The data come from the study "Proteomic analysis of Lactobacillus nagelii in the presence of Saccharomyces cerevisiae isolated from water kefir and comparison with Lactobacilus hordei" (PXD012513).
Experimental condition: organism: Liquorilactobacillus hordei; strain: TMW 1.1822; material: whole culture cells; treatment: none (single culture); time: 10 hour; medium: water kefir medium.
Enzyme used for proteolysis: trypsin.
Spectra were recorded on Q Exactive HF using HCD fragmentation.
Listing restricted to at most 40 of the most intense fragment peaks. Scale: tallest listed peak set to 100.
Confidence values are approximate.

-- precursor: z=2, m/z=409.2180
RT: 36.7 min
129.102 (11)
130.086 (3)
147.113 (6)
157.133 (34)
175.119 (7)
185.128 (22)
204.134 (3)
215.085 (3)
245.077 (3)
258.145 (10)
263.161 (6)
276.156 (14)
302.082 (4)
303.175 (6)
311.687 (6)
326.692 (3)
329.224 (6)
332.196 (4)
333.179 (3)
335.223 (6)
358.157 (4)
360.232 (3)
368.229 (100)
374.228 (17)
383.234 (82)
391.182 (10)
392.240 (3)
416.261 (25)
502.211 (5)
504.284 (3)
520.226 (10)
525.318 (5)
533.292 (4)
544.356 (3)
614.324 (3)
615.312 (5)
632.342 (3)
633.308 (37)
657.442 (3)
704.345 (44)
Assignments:
ion	m/z
y1	147.11
y2	276.16
y3	391.18
y4	520.23
y5	633.31
y6	704.35
b2	185.13
y1-H2O	129.10
y1-NH3	130.09
y2-H2O	258.15
y4-H2O	502.21
a2	157.13
ID: IALEDEK [high, 99%]
Calculated monoisotopic mass: 816.4229 Da
Precursor error: -1.8 ppm
Share of listed intensity explained: 39%
Backbone bonds with an ion: 6 of 6
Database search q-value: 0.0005
Source protein: Leucine--tRNA ligase (leuS, A0A3Q8C9T9)
Residues: 772-778
Taxon: Liquorilactobacillus hordei
Neutral mass: 816.421 Da